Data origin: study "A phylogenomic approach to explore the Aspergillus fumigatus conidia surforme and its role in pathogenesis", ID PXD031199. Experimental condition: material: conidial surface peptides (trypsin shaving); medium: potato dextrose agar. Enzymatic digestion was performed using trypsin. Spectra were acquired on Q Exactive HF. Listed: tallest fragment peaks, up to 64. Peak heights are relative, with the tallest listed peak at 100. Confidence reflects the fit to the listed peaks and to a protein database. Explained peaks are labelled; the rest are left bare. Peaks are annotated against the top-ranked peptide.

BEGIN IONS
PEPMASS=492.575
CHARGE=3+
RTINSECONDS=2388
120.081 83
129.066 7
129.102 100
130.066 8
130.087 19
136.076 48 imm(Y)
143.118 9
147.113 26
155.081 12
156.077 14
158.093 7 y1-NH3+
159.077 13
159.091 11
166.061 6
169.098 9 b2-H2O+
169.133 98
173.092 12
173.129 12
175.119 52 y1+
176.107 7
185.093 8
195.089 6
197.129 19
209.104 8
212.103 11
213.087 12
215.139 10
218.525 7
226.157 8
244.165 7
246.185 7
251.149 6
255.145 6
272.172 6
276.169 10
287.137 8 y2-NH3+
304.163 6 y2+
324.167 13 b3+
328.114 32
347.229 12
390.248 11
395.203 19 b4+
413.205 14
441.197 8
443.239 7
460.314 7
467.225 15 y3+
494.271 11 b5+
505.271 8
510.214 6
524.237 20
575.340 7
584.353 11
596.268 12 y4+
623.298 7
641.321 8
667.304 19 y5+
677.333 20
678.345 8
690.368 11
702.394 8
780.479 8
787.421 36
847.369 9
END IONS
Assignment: SVHAVVSEAEYER (confident, 99%)
Elemental formula: C63H98N18O23 | Bonds covered: 8 of 12 | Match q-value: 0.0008 | Precursor neutral mass: 1474.703 Da